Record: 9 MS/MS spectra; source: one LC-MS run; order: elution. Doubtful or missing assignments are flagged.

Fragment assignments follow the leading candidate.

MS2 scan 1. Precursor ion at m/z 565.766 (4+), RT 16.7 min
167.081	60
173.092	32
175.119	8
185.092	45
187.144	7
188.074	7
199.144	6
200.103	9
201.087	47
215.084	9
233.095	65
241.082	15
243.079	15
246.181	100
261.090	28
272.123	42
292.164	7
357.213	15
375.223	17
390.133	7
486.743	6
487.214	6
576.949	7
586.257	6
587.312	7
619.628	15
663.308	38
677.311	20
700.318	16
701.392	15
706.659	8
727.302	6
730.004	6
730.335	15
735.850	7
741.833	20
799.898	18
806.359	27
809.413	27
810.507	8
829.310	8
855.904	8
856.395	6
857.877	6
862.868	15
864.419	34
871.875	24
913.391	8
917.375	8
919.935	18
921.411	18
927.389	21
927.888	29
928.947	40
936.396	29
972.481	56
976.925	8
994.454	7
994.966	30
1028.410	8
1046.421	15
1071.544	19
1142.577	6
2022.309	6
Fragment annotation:
* 246.181 = y2+
* 375.223 = y3+
* 809.413 = y6+
* 972.481 = y7+
* 486.743 = y7++
* 1071.544 = y8+
* 1142.577 = y9+
* 799.898 = y13++
* 864.419 = y14++
* 928.947 = y15++
* 619.628 = y15+++
* 994.454 = y16++
* 663.308 = y16+++
* 730.004 = y18+++
* 272.123 = b3+
* 357.213 = y3-H2O+
* 855.904 = y14-NH3++
* 919.935 = y15-H2O++
* 390.133 = int(EME)
* 730.335 = y18+++ isotope
Leading candidate: AAEMEEGRDQAVYYRDEVK as its M+1 isotope (0.98)
Intensity explained: 40%
Observed mass: 2259.035 Da (M+1 peak)
Order not shown by the fragments: A2-E3, G7-Q10, Y14-D16, V18-K19

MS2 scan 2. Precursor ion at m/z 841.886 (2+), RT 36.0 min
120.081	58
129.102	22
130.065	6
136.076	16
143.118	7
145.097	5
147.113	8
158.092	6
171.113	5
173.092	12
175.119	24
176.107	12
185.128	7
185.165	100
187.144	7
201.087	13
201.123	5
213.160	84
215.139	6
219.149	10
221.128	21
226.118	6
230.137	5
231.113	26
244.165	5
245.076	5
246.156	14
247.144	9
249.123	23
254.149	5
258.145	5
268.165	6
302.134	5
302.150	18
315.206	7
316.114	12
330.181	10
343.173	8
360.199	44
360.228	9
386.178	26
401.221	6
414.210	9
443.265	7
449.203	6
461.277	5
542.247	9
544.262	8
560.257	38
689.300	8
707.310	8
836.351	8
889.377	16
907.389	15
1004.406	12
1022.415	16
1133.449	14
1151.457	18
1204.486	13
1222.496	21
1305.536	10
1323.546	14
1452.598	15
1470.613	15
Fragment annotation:
* 175.119 = y1+
* 246.156 = y2+
* 360.199 = y3+
* 707.310 = y5+
* 836.351 = y6+
* 907.389 = y7+
* 1022.415 = y8+
* 1151.457 = y9+
* 1222.496 = y10+
* 1323.546 = y11+
* 1470.613 = y12+
* 213.160 = b2+
* 360.228 = b3+
* 461.277 = b4+
* 158.092 = y1-NH3+
* 343.173 = y3-NH3+
* 560.257 = y4-H2O+
* 689.300 = y5-H2O+
* 889.377 = y7-H2O+
* 1004.406 = y8-H2O+
* 1133.449 = y9-H2O+
* 1204.486 = y10-H2O+
* 1305.536 = y11-H2O+
* 1452.598 = y12-H2O+
* 443.265 = b4-H2O+
* 185.165 = a2+
* 145.097 = int(TA-CO)
* 173.092 = int(TA)
* 201.087 = int(AE)
* 219.149 = int(VF-CO)
* 221.128 = int(FT-CO)
* 231.113 = int(FT-H2O)
* 245.076 = int(ED)
* 247.144 = int(VF)
* 249.123 = int(FT)
* 302.134 = int(TAE)
* 316.114 = int(AED)
* 449.203 = int(FTAE)
* 120.081 = imm(F)
Leading candidate: IVFTAEDAEEW[Dioxidation]NAR (0.90)
Intensity explained: 77%
Observed mass: 1681.757 Da
Order not shown by the fragments: I1-V2, E10-W11

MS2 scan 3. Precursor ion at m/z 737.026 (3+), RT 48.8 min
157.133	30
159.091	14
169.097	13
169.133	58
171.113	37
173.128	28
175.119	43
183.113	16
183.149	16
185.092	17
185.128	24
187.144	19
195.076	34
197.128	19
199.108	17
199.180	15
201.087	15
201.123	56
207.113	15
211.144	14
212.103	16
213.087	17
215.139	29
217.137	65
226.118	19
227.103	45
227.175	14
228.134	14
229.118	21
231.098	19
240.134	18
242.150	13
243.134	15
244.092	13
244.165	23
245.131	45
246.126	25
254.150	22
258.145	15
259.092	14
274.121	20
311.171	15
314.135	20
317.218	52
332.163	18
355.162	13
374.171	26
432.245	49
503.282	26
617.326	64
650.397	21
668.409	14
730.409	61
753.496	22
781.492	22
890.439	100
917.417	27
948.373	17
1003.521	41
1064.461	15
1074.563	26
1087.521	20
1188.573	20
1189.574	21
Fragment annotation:
* 317.218 = y3+
* 432.245 = y4+
* 503.282 = y5+
* 617.326 = y6+
* 730.409 = y7+
* 890.439 = y8+
* 1003.521 = y9+
* 1074.563 = y10+
* 245.131 = b2+
* 332.163 = b3+
* 1064.461 = b9+
* 217.137 = a2+
* 244.092 = int(AN[Deamidated]G)
* 314.135 = int(SPE)
* 374.171 = int(PEF)
Leading candidate: IMSPEFTEEAALC[Carbamidomethyl]LNAN[Deamidated]GIK (0.99)
Intensity explained: 37%
Observed mass: 2208.056 Da
Order not shown by the fragments: I1-M2, P4-E9, G18-K20

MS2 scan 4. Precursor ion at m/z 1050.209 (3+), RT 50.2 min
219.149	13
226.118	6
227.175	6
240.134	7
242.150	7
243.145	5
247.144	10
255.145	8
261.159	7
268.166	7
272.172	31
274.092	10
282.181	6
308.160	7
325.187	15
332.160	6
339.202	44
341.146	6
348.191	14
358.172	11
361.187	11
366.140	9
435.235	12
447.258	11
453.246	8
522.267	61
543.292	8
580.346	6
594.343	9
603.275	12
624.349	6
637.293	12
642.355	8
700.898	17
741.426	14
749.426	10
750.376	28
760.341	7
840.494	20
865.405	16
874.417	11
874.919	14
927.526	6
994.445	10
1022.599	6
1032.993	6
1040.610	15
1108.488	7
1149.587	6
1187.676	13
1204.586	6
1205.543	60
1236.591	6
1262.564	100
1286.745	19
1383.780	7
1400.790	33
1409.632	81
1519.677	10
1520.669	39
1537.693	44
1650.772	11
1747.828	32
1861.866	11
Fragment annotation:
* 272.172 = y2+
* 435.235 = y3+
* 522.267 = y4+
* 637.293 = y5+
* 750.376 = y6+
* 865.405 = y7+
* 994.445 = y8+
* 1108.488 = y9+
* 1205.543 = y10+
* 603.275 = y10++
* 1262.564 = y11+
* 1409.632 = y12+
* 1537.693 = y13+
* 1650.772 = y14+
* 1747.828 = y15+
* 874.417 = y15++
* 1861.866 = y16+
* 243.145 = b2+
* 358.172 = b3+
* 543.292 = b5+
* 642.355 = b6+
* 741.426 = b7+
* 840.494 = b8+
* 927.526 = b9+
* 1040.610 = b10+
* 1187.676 = b11+
* 594.343 = b11++
* 1286.745 = b12+
* 1400.790 = b13+
* 700.898 = b13++
* 749.426 = b14++
* 255.145 = y2-NH3+
* 1519.677 = y13-H2O+
* 1520.669 = y13-NH3+
* 760.341 = y13-H2O++
* 226.118 = b2-NH3+
* 341.146 = b3-NH3+
* 624.349 = b6-H2O+
* 1022.599 = b10-H2O+
* 219.149 = int(FV-CO)
* 242.150 = int(IQ)
* 247.144 = int(FV)
* 261.159 = int(IF)
* 325.187 = int(NPI)
* 339.202 = int(PIQ)
* 348.191 = int(SIF)
* 361.187 = int(FVN)
* 447.258 = int(VSIF)
* 453.246 = int(NPIQ)
* 874.919 = y15++ isotope
Leading candidate: KNN[Deamidated]GKVVVSIFVNPIQFGPNEDLDSYPR as its M+1 isotope (0.90)
Intensity explained: 91%
Observed mass: 3147.605 Da (M+1 peak)
Order not shown by the fragments: K1-N2, G4-K5, P27-R28

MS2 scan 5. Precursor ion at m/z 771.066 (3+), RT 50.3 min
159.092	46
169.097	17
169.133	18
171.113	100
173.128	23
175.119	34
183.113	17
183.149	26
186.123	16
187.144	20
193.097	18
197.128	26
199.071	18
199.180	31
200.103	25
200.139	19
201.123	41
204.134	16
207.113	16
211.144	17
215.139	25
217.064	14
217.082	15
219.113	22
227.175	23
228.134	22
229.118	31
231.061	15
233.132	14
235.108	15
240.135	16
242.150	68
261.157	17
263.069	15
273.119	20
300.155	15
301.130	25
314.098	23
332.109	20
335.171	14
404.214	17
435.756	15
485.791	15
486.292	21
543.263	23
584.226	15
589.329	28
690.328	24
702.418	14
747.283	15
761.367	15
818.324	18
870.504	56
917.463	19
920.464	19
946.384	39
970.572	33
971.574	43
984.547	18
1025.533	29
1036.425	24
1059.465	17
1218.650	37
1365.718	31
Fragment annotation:
* 204.134 = y2+
* 404.214 = y4+
* 589.329 = y5+
* 702.418 = y6+
* 870.504 = y8+
* 435.756 = y8++
* 984.547 = y9+
* 1218.650 = y11+
* 1365.718 = y12+
* 171.113 = b2+
* 242.150 = b3+
* 186.123 = y2-H2O+
* 200.103 = int(AAG)
* 159.092 = imm(W)
Leading candidate: AVAAGYWNLFSFNPALK[Carbamidomethyl]AEGK (0.70) / something unlisted (0.30)
Observed mass: 2310.176 Da

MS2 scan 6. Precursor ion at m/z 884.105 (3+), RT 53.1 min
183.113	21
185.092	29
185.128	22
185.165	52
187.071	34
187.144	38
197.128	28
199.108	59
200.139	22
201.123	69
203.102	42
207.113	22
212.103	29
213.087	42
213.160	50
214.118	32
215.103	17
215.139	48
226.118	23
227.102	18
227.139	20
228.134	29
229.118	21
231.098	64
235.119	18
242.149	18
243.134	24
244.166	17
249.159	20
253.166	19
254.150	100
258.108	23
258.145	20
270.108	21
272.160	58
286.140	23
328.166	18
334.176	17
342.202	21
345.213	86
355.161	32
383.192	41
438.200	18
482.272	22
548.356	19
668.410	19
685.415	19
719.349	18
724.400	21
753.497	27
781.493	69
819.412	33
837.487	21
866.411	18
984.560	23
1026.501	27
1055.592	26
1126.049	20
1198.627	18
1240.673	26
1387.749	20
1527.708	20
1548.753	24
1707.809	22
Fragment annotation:
* 345.213 = y3+
* 482.272 = y4+
* 724.400 = y6+
* 837.487 = y7+
* 984.560 = y8+
* 1055.592 = y9+
* 1240.673 = y11+
* 1387.749 = y12+
* 272.160 = b3+
* 254.150 = b3-H2O+
* 383.192 = b4-H2O+
* 244.166 = a3+
Leading candidate: GITEPTPTFSAC[Carbamidomethyl]FGQAFLELHPTK as its M+1 isotope (0.45) / GITEPTPTFSAC[Carbamidomethyl]FGQ[Deamidated]AFLELHPTK (0.10) / something unlisted (0.45)
Observed mass: 2649.293 Da (M+1 peak)

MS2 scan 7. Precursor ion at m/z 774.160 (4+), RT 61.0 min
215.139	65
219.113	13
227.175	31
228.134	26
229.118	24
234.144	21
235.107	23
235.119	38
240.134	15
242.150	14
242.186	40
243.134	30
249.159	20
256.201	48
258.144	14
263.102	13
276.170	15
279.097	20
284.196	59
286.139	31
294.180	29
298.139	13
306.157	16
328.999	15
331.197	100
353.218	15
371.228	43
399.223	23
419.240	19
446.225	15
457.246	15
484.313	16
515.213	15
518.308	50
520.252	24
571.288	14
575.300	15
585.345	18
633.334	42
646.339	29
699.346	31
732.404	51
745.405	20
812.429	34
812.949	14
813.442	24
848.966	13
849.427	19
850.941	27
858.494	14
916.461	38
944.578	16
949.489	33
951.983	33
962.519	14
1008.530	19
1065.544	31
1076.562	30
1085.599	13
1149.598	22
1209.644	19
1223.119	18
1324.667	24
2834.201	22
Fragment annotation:
* 294.180 = y2+
* 457.246 = y3+
* 571.288 = y4+
* 699.346 = y5+
* 812.429 = y6+
* 949.489 = y7+
* 1209.644 = y9+
* 1324.667 = y10+
* 850.941 = y13++
* 916.461 = y14++
* 951.983 = y15++
* 1008.530 = y16++
* 1065.544 = y17++
* 1223.119 = y20++
* 242.186 = b2+
* 371.228 = b3+
* 484.313 = b4+
* 849.427 = b7+
* 962.519 = b8+
* 1076.562 = b9+
* 276.170 = y2-H2O+
* 353.218 = b3-H2O+
* 234.144 = b4-NH3++
Leading candidate: LKELYDSLNLAMTFKDFLHIQNYFK as its M+2 isotope (0.99)
Intensity explained: 35%
Observed mass: 3092.611 Da (M+2 peak)
Order not shown by the fragments: L1-K2, D6-S7, T13-K15, F17-L18, F24-K25

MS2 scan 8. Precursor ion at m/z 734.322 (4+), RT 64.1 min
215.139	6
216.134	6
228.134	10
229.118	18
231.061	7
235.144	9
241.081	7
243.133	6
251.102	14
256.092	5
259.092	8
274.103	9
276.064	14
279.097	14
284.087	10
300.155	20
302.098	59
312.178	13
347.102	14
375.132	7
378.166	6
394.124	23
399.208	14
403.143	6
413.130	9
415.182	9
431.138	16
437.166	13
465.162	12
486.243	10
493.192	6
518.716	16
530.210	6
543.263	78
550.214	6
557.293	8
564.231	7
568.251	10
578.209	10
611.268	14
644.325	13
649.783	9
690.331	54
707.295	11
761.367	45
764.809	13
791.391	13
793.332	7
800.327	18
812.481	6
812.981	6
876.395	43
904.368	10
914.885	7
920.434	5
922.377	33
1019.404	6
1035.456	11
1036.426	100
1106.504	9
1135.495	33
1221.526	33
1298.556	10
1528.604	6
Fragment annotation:
* 312.178 = y2+
* 399.208 = y3+
* 486.243 = y4+
* 543.263 = y5+
* 690.331 = y6+
* 761.367 = y7+
* 876.395 = y8+
* 1036.426 = y9+
* 518.716 = y9++
* 1135.495 = y10+
* 568.251 = y10++
* 1298.556 = y11+
* 649.783 = y11++
* 707.295 = y12++
* 1528.604 = y13+
* 764.809 = y13++
* 800.327 = y14++
* 302.098 = b3+
* 431.138 = b4+
* 578.209 = b5+
* 793.332 = b7+
* 922.377 = b8+
* 1035.456 = b9+
* 1106.504 = b10+
* 1221.526 = b11+
* 611.268 = b11++
* 1019.404 = y9-NH3+
* 284.087 = b3-H2O+
* 413.130 = b4-H2O+
* 904.368 = b8-H2O+
* 274.103 = a3+
* 403.143 = a4+
* 550.214 = a5+
* 215.139 = int(EL-CO)
* 216.134 = int(SK)
* 229.118 = int(DL)
* 231.061 = int(DD)
* 241.081 = int(EE-H2O)
* 243.133 = int(EL)
* 251.102 = int(DY-CO)
* 259.092 = int(EE)
* 276.064 = int(C[Carbamidomethyl]D)
* 279.097 = int(DY)
* 300.155 = int(LAD)
* 347.102 = int(C[Carbamidomethyl]DA)
* 375.132 = int(VC[Carbamidomethyl]D)
* 378.166 = int(DYV)
* 394.124 = int(DDY)
* 415.182 = int(DLAD)
* 465.162 = int(ADDY)
* 493.192 = int(EEFS)
Leading candidate: N[Deamidated]GEEFSKELADLADDYVC[Carbamidomethyl]DAFGSSHR as its M+1 isotope (0.90)
Intensity explained: 90%
Observed mass: 2933.259 Da (M+1 peak)
Order not shown by the fragments: N1-E3, S6-K7, H25-R26

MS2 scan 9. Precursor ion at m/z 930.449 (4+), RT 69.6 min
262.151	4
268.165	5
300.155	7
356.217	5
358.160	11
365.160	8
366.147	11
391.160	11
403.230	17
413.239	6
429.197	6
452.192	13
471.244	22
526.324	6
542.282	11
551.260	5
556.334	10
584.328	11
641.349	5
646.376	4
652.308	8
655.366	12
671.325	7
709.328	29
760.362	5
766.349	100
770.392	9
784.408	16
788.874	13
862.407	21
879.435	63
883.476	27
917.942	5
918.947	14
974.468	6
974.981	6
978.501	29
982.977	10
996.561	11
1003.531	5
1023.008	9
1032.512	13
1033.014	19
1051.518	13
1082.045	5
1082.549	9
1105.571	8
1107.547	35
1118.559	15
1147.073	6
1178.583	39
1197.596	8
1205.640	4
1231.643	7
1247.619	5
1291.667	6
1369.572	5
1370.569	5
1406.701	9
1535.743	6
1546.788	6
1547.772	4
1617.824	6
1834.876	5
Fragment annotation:
* 646.376 = y5+
* 1003.531 = y8+
* 1118.559 = y9+
* 1231.643 = y10+
* 1546.788 = y13+
* 1617.824 = y14+
* 1834.876 = y16+
* 917.942 = y16++
* 1023.008 = y18++
* 1051.518 = y19++
* 366.147 = b3+
* 1369.572 = b12+
* 1370.569 = b12+ isotope
Leading candidate: MAYLQEGDAFQDFVGPLGC[Carbamidomethyl]ASDLIDEDIEELKK as its M+2 isotope (0.90)
Intensity explained: 12%
Observed mass: 3717.767 Da (M+2 peak)
Order not shown by the fragments: M1-Y3, L4-D12, F13-V14, P16-L17, G18-C19, S21-L23, E26-I28, E29-K33

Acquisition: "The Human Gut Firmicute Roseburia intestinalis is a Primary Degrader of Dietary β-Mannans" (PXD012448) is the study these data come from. In terms of species, the sample is from Roseburia intestinalis L1-82. Sample details: strain: L1-82; genome: PRJNA30005; medium: YCFA with 0.5% glucose; time: mid-exponential phase. The protein sample was treated with trypsin for digestion. For these measurements the instrument was Q Exactive and fragmentation was done by HCD.